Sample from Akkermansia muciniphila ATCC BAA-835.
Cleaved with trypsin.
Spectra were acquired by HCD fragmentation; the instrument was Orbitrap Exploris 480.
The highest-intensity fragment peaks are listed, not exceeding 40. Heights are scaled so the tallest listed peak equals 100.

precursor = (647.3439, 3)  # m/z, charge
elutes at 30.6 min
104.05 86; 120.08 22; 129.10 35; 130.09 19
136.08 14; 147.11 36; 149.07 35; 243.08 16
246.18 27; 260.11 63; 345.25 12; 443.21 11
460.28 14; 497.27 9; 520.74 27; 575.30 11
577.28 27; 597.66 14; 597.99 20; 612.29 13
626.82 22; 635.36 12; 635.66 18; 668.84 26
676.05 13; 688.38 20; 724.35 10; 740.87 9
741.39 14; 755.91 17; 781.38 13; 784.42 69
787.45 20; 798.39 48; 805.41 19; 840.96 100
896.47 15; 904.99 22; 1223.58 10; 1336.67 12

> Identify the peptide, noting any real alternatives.
MQLGHDRMAIVLDDVVK
ID confidence: 0.99

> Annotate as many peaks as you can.
immonium M (104.05); y1-H2O (129.10); y1-NH3 (130.09); y1 (147.11); b2-NH3 (243.08); y2 (246.18); b2 (260.11); y3 (345.25); int. VLDD (443.21); y4 (460.28); b9++ (520.74); y5 (575.30); b10++ (577.28); b11++ (626.82); y6 (688.38); b13++ (740.87); y13++ (755.91); y14++ (784.42); y7 (787.45); b14++ (798.39); y15++ (840.96); y16-NH3++ (896.47); y16++ (904.99)